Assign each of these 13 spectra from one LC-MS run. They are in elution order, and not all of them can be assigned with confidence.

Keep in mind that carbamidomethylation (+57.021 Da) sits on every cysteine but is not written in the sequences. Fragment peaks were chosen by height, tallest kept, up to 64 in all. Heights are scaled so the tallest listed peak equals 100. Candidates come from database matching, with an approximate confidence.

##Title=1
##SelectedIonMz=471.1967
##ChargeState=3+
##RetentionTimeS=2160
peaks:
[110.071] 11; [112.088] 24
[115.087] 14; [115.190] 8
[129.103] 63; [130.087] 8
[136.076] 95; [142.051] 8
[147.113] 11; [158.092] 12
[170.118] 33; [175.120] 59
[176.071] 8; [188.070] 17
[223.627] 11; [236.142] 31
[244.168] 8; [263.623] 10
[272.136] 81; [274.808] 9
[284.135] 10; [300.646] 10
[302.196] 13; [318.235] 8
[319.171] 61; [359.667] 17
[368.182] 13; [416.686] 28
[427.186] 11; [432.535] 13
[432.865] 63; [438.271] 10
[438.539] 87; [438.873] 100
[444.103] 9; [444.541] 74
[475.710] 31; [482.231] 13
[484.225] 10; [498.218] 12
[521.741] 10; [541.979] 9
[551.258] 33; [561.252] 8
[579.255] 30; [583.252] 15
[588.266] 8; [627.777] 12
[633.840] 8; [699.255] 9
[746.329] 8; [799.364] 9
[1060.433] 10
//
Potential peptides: {"RDRDGYS(+79.97)YGSR": "99%"}
Calculated mass: 1410.5678 Da | Precursor mass error: +0.4 ppm | Taxon: Homo sapiens
Fragment ions: {"438.873": "precursor-H3PO4^3 13C", "136.076": "imm. Y", "438.539": "precursor-H3PO4^3", "272.136": "b2", "319.171": "y3", "175.120": "y1", "551.258": "y5-H3PO4", "579.255": "y10-H3PO4^2", "416.686": "b7-H3PO4^2", "112.088": "imm. R-NH3", "583.252": "b5-NH3", "482.231": "y4", "498.218": "b8-H3PO4^2", "158.092": "y1-NH3", "300.646": "b5^2", "263.623": "b4-NH3^2", "521.741": "y9-H3PO4^2", "746.329": "b6-NH3"}

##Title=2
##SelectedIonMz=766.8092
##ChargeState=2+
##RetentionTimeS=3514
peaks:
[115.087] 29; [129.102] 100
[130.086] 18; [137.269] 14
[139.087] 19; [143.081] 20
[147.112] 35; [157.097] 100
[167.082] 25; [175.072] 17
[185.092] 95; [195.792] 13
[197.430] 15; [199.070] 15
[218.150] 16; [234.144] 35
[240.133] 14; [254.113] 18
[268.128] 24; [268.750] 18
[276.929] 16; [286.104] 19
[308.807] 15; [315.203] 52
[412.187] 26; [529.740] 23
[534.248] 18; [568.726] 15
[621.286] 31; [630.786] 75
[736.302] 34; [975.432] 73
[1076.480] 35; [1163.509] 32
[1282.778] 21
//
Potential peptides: {"SSPSTGS(+79.97)LDSGNESK": "98%"}
Calculated mass: 1531.6039 Da | Precursor mass error: -0.1 ppm | Taxon: Homo sapiens
Fragment ions: {"129.102": "y1-H2O", "630.786": "y13-H3PO4^2", "975.432": "y10-H3PO4", "234.144": "y2", "147.112": "y1", "1076.480": "y11-H3PO4", "736.302": "y7", "1163.509": "y12-H3PO4", "621.286": "y6", "254.113": "b3-H2O", "130.086": "y1-NH3", "534.248": "y5", "175.072": "b2"}

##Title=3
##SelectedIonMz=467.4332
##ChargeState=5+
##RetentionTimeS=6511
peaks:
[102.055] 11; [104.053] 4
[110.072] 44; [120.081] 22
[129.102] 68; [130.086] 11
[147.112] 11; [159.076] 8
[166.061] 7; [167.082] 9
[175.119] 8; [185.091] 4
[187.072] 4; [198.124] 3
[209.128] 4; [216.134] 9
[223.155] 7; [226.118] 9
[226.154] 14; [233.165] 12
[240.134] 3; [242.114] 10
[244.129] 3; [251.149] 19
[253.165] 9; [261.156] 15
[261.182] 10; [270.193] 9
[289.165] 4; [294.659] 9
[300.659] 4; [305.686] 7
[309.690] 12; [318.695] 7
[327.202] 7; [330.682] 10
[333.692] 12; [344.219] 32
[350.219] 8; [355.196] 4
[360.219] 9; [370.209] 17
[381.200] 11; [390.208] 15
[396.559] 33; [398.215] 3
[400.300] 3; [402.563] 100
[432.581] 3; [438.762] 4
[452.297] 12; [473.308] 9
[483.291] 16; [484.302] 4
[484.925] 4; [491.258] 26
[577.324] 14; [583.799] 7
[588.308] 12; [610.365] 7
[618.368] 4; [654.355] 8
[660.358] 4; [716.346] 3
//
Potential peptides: {"KPSGLNGEASKS(+79.97)QEMVHLVNK": "85%", "KPSGLNGEAS(+79.97)KSQEMVHLVNK": "15%"}
Calculated mass: 2332.1246 Da | Precursor mass error: +2.1 ppm | Taxon: Homo sapiens
Fragment ions for the first candidate: {"129.102": "y1-H2O", "110.072": "imm. H", "370.209": "b4", "483.291": "b5", "261.156": "y2", "226.154": "b2", "130.086": "y1-NH3", "147.112": "y1", "102.055": "imm. E", "242.114": "internal PSG", "473.308": "y4", "360.219": "y3", "350.219": "internal VHL", "654.355": "b7", "610.365": "y5", "305.686": "y5^2", "583.799": "y10-H3PO4^2", "327.202": "internal LVN", "209.128": "b2-NH3", "355.196": "internal PSGL", "104.053": "imm. M", "244.129": "y2-NH3"}

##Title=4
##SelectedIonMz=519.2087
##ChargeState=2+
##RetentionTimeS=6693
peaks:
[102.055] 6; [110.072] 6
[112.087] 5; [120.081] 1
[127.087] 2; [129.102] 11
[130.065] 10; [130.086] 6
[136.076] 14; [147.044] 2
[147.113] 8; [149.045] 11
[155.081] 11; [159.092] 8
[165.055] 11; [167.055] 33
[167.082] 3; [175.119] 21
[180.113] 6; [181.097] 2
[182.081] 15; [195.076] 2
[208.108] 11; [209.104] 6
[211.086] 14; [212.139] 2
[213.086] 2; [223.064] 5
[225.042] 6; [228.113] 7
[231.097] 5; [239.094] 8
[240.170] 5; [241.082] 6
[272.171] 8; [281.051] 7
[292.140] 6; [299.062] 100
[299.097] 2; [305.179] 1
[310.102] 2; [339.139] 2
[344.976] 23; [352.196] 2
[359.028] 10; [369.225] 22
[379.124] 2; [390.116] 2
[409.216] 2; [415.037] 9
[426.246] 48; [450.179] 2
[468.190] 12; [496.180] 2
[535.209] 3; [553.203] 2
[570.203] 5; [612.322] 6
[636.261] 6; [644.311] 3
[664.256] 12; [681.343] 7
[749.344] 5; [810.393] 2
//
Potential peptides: {"EES(+79.97)WGPPR": "99%"}
Calculated mass: 1036.4015 Da | Precursor mass error: +1.3 ppm | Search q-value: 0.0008 | Taxon: Homo sapiens
Fragment ions: {"426.246": "y4", "369.225": "y3", "175.119": "y1", "159.092": "imm. W", "272.171": "y2", "681.343": "y6-H3PO4", "102.055": "a1", "612.322": "y5", "241.082": "b2-H2O", "231.097": "a2", "112.087": "imm. R-NH3", "352.196": "y3-NH3", "810.393": "y7-H3PO4", "409.216": "y4-NH3"}

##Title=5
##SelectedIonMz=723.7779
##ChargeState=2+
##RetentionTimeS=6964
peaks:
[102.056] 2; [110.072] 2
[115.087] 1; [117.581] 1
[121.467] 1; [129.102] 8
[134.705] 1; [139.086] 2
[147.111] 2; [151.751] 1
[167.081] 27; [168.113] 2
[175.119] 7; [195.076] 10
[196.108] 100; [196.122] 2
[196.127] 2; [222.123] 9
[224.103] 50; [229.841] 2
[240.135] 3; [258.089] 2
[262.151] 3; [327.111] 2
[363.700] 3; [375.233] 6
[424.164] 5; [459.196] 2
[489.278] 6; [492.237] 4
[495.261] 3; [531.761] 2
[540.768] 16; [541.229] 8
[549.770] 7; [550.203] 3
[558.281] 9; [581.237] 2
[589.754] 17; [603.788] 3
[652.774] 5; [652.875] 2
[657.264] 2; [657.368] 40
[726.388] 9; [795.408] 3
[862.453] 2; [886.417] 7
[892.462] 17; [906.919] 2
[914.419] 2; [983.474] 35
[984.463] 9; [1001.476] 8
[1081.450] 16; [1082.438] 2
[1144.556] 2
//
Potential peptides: {"TS(+79.97)PPCS(+79.97)PANLSR": "90%", "T(+79.97)SPPCS(+79.97)PANLSR": "10%"}
Calculated mass: 1445.5411 Da | Precursor mass error: +0.1 ppm | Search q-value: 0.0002 | Taxon: Homo sapiens
Fragment ions for the first candidate: {"657.368": "y6", "983.474": "y9-H3PO4", "589.754": "y10^2", "540.768": "y10-H3PO4^2", "1081.450": "y9", "726.388": "y7-H3PO4", "541.229": "y9^2", "886.417": "y8-H3PO4", "175.119": "y1", "375.233": "y3", "489.278": "y4", "492.237": "y9-H3PO4^2", "262.151": "y2", "363.700": "y7-H3PO4^2", "581.237": "y10-NH3^2"}

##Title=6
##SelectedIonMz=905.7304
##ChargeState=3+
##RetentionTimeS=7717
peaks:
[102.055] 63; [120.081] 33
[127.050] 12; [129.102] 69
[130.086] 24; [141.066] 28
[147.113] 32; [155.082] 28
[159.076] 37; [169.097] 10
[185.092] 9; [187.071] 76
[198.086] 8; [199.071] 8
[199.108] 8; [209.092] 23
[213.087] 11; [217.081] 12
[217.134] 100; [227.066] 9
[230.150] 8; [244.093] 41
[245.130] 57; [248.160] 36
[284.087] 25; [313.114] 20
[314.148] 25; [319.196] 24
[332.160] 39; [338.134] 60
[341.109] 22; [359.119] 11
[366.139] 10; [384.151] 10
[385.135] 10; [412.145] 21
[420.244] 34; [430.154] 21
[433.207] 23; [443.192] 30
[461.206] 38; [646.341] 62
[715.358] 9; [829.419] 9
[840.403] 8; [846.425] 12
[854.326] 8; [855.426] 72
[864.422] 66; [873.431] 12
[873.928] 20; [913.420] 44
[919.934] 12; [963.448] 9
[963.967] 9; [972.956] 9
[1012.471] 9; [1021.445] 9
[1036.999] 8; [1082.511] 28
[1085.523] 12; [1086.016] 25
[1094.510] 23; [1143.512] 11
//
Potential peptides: {"GEGDAPFSEPGTTSTQRPSS(+79.97)PETATK": "70%", "GEGDAPFSEPGTTSTQRPS(+79.97)SPETATK": "5%", "GEGDAPFSEPGTTS(+79.97)TQRPSSPETATK": "5%"}
Fragment ions for the first candidate: {"187.071": "b2", "129.102": "y1-H2O", "864.422": "y17-H3PO4^2", "102.055": "imm. E", "646.341": "y6", "913.420": "y17^2", "244.093": "b3", "332.160": "internal PFS", "461.206": "internal PFSE", "159.076": "a2", "248.160": "y2", "420.244": "y4", "120.081": "imm. F", "147.113": "y1", "314.148": "internal PFS-H2O", "130.086": "y1-NH3", "319.196": "y3", "341.109": "b4-H2O", "430.154": "b5", "412.145": "b5-H2O", "359.119": "b4", "1143.512": "y21^2", "1021.445": "y19^2", "715.358": "y7-H3PO4", "230.150": "y2-H2O"}

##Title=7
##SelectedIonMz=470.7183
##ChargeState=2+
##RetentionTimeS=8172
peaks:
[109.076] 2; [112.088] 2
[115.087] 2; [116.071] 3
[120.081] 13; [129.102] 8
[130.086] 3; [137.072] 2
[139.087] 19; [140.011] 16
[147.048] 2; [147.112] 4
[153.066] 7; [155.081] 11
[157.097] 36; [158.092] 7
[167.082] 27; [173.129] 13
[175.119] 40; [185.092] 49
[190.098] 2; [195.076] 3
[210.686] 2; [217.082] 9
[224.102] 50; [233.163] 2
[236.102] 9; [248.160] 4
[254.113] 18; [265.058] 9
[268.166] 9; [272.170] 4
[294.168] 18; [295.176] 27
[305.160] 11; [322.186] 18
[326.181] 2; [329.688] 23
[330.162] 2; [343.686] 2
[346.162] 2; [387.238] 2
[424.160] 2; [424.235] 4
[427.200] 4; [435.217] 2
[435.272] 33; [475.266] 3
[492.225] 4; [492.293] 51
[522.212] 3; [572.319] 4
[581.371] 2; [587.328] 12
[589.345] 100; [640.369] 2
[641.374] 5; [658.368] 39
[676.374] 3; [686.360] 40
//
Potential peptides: {"SPS(+79.97)PGLFR": "95%"}
Calculated mass: 939.4215 Da | Precursor mass error: +0.5 ppm | Taxon: Homo sapiens
Fragment ions: {"589.345": "y5", "492.293": "y4", "185.092": "b2", "175.119": "y1", "658.368": "y6-H3PO4", "157.097": "a2", "435.272": "y3", "167.082": "b2-H2O", "295.176": "y5^2", "329.688": "y6-H3PO4^2", "322.186": "y2", "254.113": "b3-H3PO4", "120.081": "imm. F", "155.081": "internal PG", "305.160": "y2-NH3", "265.058": "internal PS(+79.97)", "268.166": "internal PGL", "158.092": "y1-NH3", "572.319": "y5-NH3", "427.200": "y7^2", "475.266": "y4-NH3", "112.088": "imm. R-NH3"}

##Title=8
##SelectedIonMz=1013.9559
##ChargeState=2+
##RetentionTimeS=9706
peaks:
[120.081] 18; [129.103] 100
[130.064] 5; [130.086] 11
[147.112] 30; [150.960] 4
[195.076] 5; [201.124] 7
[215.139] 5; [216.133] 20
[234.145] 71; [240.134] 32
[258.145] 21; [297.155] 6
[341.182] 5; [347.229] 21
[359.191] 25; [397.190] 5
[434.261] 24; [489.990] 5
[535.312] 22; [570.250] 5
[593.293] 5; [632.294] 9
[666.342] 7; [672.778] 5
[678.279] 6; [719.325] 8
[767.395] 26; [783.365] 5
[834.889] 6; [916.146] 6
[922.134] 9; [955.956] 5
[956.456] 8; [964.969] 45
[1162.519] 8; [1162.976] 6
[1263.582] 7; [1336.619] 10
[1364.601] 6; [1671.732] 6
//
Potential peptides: {"KETSFGS(+79.97)SENITMTSLSK": "55%", "KETSFGSS(+79.97)ENITMTSLSK": "40%"}
Taxon: Homo sapiens
Fragment ions for the first candidate: {"129.103": "y1-H2O", "234.145": "y2", "964.969": "precursor-H3PO4^2", "240.134": "b2-H2O", "147.112": "y1", "767.395": "y7", "359.191": "b3", "434.261": "y4", "535.312": "y5", "258.145": "b2", "347.229": "y3", "216.133": "y2-H2O", "120.081": "imm. F", "130.086": "y1-NH3", "201.124": "internal SL", "1263.582": "b12-H3PO4", "666.342": "y6", "672.778": "b12-NH3^2", "341.182": "b3-H2O", "215.139": "internal IT", "593.293": "b5"}

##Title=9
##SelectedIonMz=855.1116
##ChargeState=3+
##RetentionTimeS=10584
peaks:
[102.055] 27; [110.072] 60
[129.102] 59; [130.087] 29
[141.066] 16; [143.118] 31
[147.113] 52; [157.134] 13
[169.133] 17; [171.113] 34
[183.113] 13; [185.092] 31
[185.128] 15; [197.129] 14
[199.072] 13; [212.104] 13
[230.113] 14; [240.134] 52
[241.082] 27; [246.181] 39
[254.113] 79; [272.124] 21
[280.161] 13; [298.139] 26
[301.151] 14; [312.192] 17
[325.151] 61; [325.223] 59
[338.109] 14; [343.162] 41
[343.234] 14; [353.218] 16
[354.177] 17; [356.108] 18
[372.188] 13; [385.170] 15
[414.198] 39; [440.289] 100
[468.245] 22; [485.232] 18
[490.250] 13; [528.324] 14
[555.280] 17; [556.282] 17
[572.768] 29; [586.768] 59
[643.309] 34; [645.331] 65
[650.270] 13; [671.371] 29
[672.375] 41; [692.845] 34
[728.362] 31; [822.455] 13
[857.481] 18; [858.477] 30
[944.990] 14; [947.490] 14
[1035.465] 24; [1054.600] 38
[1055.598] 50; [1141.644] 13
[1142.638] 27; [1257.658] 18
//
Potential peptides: {"LALS(+79.97)PLSLGKENLAESSKPTAGGSR": "60%"}
Fragment ions: {"645.331": "y7", "102.055": "imm. E", "185.128": "b2", "947.490": "y10", "944.990": "y19^2", "157.134": "a2", "822.455": "precursor-H3PO4^3"}

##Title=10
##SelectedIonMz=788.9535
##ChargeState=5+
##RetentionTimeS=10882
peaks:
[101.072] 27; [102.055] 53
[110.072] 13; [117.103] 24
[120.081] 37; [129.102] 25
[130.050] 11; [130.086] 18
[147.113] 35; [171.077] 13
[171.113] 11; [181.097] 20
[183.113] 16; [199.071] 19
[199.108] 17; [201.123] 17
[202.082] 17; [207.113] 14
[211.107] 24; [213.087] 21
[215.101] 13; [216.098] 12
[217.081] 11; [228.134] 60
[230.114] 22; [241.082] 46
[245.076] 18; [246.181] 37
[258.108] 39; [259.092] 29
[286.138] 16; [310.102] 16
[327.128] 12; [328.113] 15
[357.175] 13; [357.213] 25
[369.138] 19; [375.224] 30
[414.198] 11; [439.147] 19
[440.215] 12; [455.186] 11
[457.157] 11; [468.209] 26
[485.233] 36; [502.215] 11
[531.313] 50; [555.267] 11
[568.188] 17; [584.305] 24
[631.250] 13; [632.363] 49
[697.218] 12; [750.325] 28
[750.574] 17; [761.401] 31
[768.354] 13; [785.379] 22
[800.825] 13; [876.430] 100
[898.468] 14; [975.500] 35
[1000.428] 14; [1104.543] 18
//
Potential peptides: {"VQGEAVSNIQENTQT(+79.97)PTVQEESEEEEVDETGVEVK": "50%", "VQGEAVSNIQENT(+79.97)QTPTVQEESEEEEVDETGVEVK": "15%", "VQGEAVSNIQENTQTPTVQEES(+79.97)EEEEVDETGVEVK": "10%", "VQGEAVSNIQENTQTPT(+79.97)VQEESEEEEVDETGVEVK": "10%"}
Taxon: Homo sapiens
Fragment ions for the first candidate: {"876.430": "y8", "228.134": "b2", "102.055": "imm. E", "531.313": "y5", "632.363": "y6", "241.082": "internal EE-H2O", "258.108": "internal QE", "246.181": "y2", "485.233": "b5", "147.113": "y1", "975.500": "y9", "761.401": "y7", "375.224": "y3", "259.092": "internal EE", "101.072": "imm. Q", "468.209": "b5-NH3", "129.102": "y1-H2O", "357.213": "y3-H2O", "211.107": "b2-NH3", "584.305": "b6", "785.379": "b8", "230.114": "internal TQ", "181.097": "internal PT-H2O", "199.071": "internal ES-H2O", "245.076": "internal DE", "130.086": "y1-NH3", "1104.543": "y10", "201.123": "internal TV", "202.082": "internal SN", "199.108": "internal PT", "183.113": "internal TV-H2O", "286.138": "internal GVE", "898.468": "b9", "215.101": "internal VD", "768.354": "b8-NH3", "357.175": "internal VQE", "216.098": "internal NT", "171.113": "internal AV", "217.081": "internal ES", "414.198": "b4"}

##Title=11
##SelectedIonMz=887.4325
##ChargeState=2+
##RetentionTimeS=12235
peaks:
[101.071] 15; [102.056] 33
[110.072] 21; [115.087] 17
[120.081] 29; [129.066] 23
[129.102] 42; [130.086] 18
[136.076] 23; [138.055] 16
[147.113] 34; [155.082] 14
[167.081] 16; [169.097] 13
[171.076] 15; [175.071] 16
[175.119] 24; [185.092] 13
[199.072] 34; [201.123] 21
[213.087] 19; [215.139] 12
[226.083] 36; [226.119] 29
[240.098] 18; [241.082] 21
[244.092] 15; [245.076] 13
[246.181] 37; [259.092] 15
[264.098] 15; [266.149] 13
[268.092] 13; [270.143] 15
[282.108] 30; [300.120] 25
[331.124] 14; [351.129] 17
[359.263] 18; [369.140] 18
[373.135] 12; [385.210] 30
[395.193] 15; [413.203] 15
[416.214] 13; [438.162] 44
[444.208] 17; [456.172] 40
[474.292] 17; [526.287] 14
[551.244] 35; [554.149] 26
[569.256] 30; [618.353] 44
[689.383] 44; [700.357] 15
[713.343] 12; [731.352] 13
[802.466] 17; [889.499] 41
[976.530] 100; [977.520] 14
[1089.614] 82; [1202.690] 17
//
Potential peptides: {"SSS(+79.97)ETILSSLAGSDIVK": "80%", "SSSET(+79.97)ILSSLAGSDIVK": "5%", "SS(+79.97)SETILSSLAGSDIVK": "5%", "S(+79.97)SSETILSSLAGSDIVK": "5%"}
Taxon: Homo sapiens
Fragment ions for the first candidate: {"976.530": "y10", "1089.614": "y11", "689.383": "y7", "129.102": "y1-H2O", "889.499": "y9", "246.181": "y2", "147.113": "y1", "102.056": "imm. E", "554.149": "b5-H2O", "359.263": "y3", "130.086": "y1-NH3", "1202.690": "y12", "474.292": "y4", "802.466": "y8", "175.071": "b2", "244.092": "b3-H3PO4", "700.357": "b7-H3PO4", "331.124": "internal AGSD", "373.135": "b4-H3PO4"}

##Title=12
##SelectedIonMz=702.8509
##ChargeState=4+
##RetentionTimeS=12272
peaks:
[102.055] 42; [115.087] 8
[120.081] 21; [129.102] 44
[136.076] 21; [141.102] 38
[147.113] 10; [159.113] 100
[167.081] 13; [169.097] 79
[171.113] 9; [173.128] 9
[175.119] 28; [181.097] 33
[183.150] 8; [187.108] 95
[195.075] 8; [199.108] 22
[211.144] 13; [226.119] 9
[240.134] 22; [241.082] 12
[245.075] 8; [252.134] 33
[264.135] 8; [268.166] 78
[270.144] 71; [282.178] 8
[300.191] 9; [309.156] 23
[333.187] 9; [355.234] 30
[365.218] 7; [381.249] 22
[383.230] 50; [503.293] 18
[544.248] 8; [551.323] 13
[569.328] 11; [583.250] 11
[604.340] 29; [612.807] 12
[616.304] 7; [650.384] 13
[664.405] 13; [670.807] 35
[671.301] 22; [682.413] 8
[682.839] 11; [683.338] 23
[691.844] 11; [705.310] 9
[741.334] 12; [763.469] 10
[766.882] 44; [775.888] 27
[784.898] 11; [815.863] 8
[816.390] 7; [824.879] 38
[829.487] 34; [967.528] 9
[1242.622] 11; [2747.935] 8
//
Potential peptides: {"SVLPTAIPAVLPAAS(+79.97)PCSS(+79.97)PKTGLSAR": "60%", "SVLPTAIPAVLPAAS(+79.97)PCS(+79.97)SPKTGLSAR": "30%"}
Taxon: Homo sapiens
Fragment ions for the first candidate: {"159.113": "a2", "187.108": "b2", "169.097": "b2-H2O", "268.166": "internal PAV", "270.144": "internal PTA", "383.230": "internal LPTA", "824.879": "y16-H3PO4^2", "670.807": "y12^2", "829.487": "y8", "252.134": "internal PTA-H2O", "604.340": "y6", "175.119": "y1", "381.249": "internal IPAV", "240.134": "internal PAA", "503.293": "y5", "664.405": "b7-H2O", "551.323": "b6-H2O", "569.328": "b6", "1242.622": "y12-H3PO4", "705.310": "y13-H3PO4^2", "333.187": "y3", "300.191": "b3", "282.178": "b3-H2O", "682.413": "b7"}

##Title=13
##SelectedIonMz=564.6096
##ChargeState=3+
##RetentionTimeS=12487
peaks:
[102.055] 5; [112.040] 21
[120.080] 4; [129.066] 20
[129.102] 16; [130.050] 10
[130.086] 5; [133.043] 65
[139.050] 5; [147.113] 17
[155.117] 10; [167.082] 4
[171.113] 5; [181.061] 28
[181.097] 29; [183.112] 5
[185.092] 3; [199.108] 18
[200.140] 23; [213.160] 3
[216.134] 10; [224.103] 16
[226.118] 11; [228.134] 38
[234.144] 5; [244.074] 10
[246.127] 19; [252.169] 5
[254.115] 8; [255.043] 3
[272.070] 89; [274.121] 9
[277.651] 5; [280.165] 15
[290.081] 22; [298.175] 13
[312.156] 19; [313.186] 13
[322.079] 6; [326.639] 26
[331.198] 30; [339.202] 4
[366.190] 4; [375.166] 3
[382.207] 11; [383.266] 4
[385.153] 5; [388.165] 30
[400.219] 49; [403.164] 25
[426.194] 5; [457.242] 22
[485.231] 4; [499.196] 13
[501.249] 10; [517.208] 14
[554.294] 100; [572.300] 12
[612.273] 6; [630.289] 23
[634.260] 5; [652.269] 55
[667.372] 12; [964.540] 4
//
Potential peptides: {"(+42.01)-SCINLPTVLPGS(+79.97)PSK": "99%"}
Calculated mass: 1690.8001 Da | Precursor mass error: +4.0 ppm | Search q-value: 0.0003 | Taxon: Homo sapiens
Fragment ions: {"554.294": "y6-H3PO4", "272.070": "b2-H2O", "133.043": "imm. C(cam)", "652.269": "y6", "400.219": "y4-H3PO4", "228.134": "internal IN", "388.165": "internal CIN", "331.198": "y3", "181.097": "internal PT-H2O", "326.639": "y6^2", "403.164": "b3", "630.289": "b5", "200.140": "internal IN-CO", "290.081": "b2", "457.242": "y5-H3PO4", "246.127": "internal CI-CO", "199.108": "internal PT", "147.113": "y1", "129.102": "y1-H2O", "280.165": "internal PTV-H2O", "517.208": "b4", "499.196": "b4-H2O", "298.175": "internal PTV", "313.186": "y3-H2O", "667.372": "y7-H3PO4", "130.050": "b1", "216.134": "y2-H2O", "501.249": "internal CINL", "274.121": "internal CI", "322.079": "internal PGS(+79.97)", "277.651": "y6-H3PO4^2", "102.055": "a1", "385.153": "b3-H2O", "234.144": "y2", "130.086": "y1-NH3", "171.113": "internal PT-CO", "634.260": "y6-H2O", "167.082": "internal PS-H2O", "964.540": "y10-H3PO4", "213.160": "internal VL", "375.166": "a3", "185.092": "internal PS"}

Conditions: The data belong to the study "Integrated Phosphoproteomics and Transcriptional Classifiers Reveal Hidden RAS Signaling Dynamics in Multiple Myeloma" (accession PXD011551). The material is from Homo sapiens. The sample: health: multiple myeloma; strain: MM.1S; extract: phosphopeptide enrichment (Fe3+-IMAC). Cleaved with trypsin. The peptide ions were fragmented by HCD; the mass spectrometer was Q Exactive Plus.